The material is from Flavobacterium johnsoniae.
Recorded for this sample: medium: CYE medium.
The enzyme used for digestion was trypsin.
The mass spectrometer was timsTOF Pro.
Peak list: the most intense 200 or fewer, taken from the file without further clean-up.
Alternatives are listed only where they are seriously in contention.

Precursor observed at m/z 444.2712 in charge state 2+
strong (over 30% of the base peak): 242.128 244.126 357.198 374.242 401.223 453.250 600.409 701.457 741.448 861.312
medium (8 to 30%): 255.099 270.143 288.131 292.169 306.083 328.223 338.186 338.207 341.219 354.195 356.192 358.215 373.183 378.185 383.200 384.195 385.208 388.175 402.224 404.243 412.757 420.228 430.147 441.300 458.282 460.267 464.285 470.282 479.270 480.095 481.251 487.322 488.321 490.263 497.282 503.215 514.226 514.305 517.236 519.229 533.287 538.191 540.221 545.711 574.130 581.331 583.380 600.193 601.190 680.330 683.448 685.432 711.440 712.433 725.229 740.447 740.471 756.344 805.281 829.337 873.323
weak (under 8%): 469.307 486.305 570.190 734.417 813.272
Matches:
- WTIIINK: 95%
Modifications: none | Calculated monoisotopic mass: 886.5276 Da | Error: +0.2 ppm | Explained intensity: 30% | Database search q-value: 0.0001
Peak annotations: {"600.409": "y(5)", "374.242": "y(3)", "701.457": "y(6)", "401.223": "b(3)", "244.126": "y(2)-NH3", "583.380": "y(5)-NH3", "288.131": "b(2)", "487.322": "y(4)", "514.305": "b(4)", "341.219": "int(IIN)", "328.223": "int(TII)", "402.224": "b(3) isotope", "683.448": "y(6)-H2O", "486.305": "a(4)"}